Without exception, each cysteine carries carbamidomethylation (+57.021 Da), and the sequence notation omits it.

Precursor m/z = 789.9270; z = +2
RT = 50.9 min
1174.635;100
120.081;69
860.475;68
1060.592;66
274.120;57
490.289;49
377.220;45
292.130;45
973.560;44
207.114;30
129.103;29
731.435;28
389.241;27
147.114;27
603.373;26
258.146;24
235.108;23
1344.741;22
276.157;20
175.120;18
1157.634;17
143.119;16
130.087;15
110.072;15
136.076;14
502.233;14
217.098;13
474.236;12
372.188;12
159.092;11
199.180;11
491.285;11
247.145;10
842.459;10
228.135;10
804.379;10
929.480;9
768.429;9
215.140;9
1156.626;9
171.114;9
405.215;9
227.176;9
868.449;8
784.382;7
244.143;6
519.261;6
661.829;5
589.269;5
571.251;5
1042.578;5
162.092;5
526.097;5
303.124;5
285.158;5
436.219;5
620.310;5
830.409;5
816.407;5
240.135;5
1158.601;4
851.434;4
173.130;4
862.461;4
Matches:
* FSGLNSLEQLTLEK [0.99]
PTMs: none | Calculated monoisotopic mass: 1577.8301 Da | Bonds covered: 12 of 13 | From protein: Leucine-rich repeat and immunoglobulin-like domain-containing nogo receptor-interacting protein 1 (LINGO1, Q96FE5) | Protein's organism: Homo sapiens
Fragment assignments:
1174.635;100 = y10
120.081;69 = immonium F
860.475;68 = y7
1060.592;66 = y9
274.120;57 = b3-H2O
490.289;49 = y4
377.220;45 = a4
292.130;45 = b3
973.560;44 = y8
207.114;30 = a2
129.103;29 = y1-H2O
731.435;28 = y6
389.241;27 = y3
147.114;27 = y1
603.373;26 = y5
258.146;24 = y2-H2O
235.108;23 = b2
1344.741;22 = y12
276.157;20 = y2
175.120;18 = ?
1157.634;17 = ?
143.119;16 = internal-GL-CO
130.087;15 = y1-NH3
110.072;15 = ?
136.076;14 = ?
502.233;14 = b5-NH3
217.098;13 = b2-H2O
474.236;12 = ?
372.188;12 = internal-SGLN
159.092;11 = ?
199.180;11 = ?
491.285;11 = ?
247.145;10 = ?
842.459;10 = y7-H2O
228.135;10 = internal-LN
804.379;10 = ?
929.480;9 = ?
768.429;9 = ?
215.140;9 = internal-LT
1156.626;9 = y10-H2O
171.114;9 = internal-GL
405.215;9 = b4
227.176;9 = ?
868.449;8 = ?
784.382;7 = ?
244.143;6 = ?
519.261;6 = b5
661.829;5 = ?
589.269;5 = b6-NH3
571.251;5 = ?
1042.578;5 = y9-H2O
162.092;5 = ?
526.097;5 = ?
303.124;5 = ?
285.158;5 = internal-GLN
436.219;5 = ?
620.310;5 = ?
830.409;5 = b8-H2O
816.407;5 = ?
240.135;5 = ?
1158.601;4 = ?
851.434;4 = ?
173.130;4 = ?
862.461;4 = ?

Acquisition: The biological material was derived from Homo sapiens. The fragments were produced by HCD.